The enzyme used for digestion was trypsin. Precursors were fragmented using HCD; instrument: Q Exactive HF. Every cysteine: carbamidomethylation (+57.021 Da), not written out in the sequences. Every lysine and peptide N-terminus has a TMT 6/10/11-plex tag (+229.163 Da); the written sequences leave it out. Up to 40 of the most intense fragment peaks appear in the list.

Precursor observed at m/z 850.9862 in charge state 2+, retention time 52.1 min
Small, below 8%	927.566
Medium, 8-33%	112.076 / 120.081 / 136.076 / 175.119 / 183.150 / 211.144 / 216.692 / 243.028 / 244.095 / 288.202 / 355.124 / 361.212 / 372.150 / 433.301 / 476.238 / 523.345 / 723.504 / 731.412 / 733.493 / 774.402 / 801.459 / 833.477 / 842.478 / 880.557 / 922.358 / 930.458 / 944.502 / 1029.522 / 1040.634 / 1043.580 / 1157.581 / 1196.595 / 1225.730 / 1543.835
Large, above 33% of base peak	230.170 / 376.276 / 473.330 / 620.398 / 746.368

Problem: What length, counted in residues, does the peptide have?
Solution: 13 residues long.

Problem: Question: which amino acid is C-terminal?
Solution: R, that is, arginine.

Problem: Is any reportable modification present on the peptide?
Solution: Nope.

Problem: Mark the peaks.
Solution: 175.12 y1 +R; 288.20 y2 +L; 927.57 y8; 1040.63 y9 +I; 1225.73 y11 +QG; 361.21 b1 +M; 476.24 b2 +D; 774.40 b5 +QGI; 944.50 b7 +GL; 1043.58 b8 +V; 842.48 precursor-NH3 2+; 230.17 whole tag

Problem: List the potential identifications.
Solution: MDQGIGLVLQELR (confidence 99%)

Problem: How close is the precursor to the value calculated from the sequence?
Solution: Error in ppm: +5.0 (calculated m/z 850.9820).